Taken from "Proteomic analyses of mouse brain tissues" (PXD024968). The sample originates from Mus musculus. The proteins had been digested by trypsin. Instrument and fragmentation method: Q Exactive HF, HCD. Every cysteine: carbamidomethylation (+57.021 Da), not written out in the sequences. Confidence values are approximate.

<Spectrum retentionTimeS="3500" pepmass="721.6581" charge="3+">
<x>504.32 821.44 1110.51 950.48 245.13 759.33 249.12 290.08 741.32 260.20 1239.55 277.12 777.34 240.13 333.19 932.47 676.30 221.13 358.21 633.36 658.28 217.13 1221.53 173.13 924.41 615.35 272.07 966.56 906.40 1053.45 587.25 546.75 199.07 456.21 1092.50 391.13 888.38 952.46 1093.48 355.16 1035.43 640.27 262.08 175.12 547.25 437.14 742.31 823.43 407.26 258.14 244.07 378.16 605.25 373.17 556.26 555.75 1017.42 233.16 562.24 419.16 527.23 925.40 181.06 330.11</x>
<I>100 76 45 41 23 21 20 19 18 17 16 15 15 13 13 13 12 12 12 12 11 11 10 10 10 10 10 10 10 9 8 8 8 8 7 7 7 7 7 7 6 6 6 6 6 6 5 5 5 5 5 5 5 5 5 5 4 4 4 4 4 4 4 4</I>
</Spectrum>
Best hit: EKDTMATFECETSEPFIK
Probability correct: 99%
Not ruled out: none found
Molecular formula: C93H143N21O34S2
Theoretical neutral mass: 2161.9548 Da
Bond coverage: 13 of 17
Protein: Titin (Ttn, A2ASS6)
Location: 2193-2210
Measured neutral mass: 2161.952 Da
Order not shown by the fragments: E1-K2, T4-M5, T12-S13, I17-K18
Peaks accounted for:
260.20 y2
407.26 y3
504.32 y4
633.36 y5
821.44 y7
950.48 y8
1110.51 y9
555.75 y9²⁺
1239.55 y10
258.14 b2
373.17 b3
605.25 b5
676.30 b6
777.34 b7
924.41 b8
1053.45 b9
527.23 b9²⁺
615.35 y5-H2O
932.47 y8-H2O
1092.50 y9-H2O
1093.48 y9-NH3
546.75 y9-H2O²⁺
547.25 y9-NH3²⁺
1221.53 y10-H2O
240.13 b2-H2O
355.16 b3-H2O
456.21 b4-H2O
587.25 b5-H2O
658.28 b6-H2O
759.33 b7-H2O
906.40 b8-H2O
217.13 int. PF-CO
221.13 int. TF-CO
245.13 int. PF
249.12 int. TF
262.08 int. EC-CO
272.07 int. EC-H2O
277.12 int. FE
290.08 int. EC
358.21 int. PFI
391.13 int. CET
419.16 int. DTMA